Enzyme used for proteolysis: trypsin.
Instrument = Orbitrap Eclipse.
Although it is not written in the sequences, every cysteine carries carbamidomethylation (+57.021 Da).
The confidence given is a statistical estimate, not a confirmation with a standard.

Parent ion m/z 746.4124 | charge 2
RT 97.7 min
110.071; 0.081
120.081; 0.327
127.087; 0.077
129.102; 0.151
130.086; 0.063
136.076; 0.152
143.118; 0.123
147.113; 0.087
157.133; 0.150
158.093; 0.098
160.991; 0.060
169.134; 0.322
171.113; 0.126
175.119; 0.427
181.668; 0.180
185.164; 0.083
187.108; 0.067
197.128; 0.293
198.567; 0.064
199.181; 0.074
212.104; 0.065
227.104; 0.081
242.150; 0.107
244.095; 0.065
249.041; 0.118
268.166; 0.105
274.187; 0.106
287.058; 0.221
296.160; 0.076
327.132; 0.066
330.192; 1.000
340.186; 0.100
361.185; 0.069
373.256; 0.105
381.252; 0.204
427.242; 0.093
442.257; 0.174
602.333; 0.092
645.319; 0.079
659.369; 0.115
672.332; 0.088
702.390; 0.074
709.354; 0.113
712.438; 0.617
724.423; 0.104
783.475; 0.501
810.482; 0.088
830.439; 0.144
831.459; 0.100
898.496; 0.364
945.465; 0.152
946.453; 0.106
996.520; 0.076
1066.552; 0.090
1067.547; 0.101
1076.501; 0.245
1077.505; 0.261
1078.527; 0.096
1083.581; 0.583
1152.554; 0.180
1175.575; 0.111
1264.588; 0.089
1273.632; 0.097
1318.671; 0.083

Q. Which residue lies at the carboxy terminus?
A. Arginine (R).

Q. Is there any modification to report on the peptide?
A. Modified: yes (cyclisation to pyroglutamate on the N-terminus).

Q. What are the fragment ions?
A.
- 175.119: y1
- 274.187: y2
- 373.256: y3
- 712.438: y6
- 783.475: y7
- 898.496: y8
- 1083.581: y10
- 296.160: b3
- 709.354: b7
- 158.093: y1-NH3
- 1066.552: y10-NH3
- 197.128: a2
- 268.166: a3
- 242.150: AIG internal
- 340.186: PIE internal
- 1067.547: y10-NH3 M+1

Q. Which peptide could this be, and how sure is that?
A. [Gln->pyro-Glu]-QLAIGQDAPIEVVR (prob. 99%)
Looks chimeric with: FAPVMDEVVAAADR, charge 2, m/z 745.87; its peaks: y3 361.185, y8 830.439, y9 945.465, y10 1076.501, y11 1175.575